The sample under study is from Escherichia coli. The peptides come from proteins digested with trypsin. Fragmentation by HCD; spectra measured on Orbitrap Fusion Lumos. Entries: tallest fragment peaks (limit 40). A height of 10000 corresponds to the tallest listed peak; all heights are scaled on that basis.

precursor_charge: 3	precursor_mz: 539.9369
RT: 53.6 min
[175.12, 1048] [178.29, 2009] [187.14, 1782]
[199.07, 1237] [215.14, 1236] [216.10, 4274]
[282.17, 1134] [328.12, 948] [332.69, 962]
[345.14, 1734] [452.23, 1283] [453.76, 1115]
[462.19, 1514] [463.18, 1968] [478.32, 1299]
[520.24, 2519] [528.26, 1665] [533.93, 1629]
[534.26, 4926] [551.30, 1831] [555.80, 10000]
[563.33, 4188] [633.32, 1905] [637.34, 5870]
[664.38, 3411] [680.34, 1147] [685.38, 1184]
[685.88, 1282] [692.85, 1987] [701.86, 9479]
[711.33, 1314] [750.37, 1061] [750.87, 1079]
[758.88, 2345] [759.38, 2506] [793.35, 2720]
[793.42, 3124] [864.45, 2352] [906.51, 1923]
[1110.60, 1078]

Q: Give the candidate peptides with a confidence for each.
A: TNEYGFLETPYRK
Probability: 99%
Other candidates: none

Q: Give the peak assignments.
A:
y9(2+)	555.80
y11(2+)	701.86
y10(2+)	637.34
prec-17(3+)	534.26
b2	216.10
y4	563.33
y5	664.38
y6	793.42
y12(2+)+i	759.38
y12(2+)	758.88
y11-18(2+)	692.85
y7	906.51
b3	345.14
prec-18(3+)	533.93
b2-17	199.07
y4(2+)	282.17
y7(2+)	453.76
y12-17(2+)+i	750.87
y9	1110.60
y12-17(2+)	750.37
y5(2+)	332.69
b3-17	328.12

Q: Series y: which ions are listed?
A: y4, y5, y6, y7, y9, y10, y11 and y12.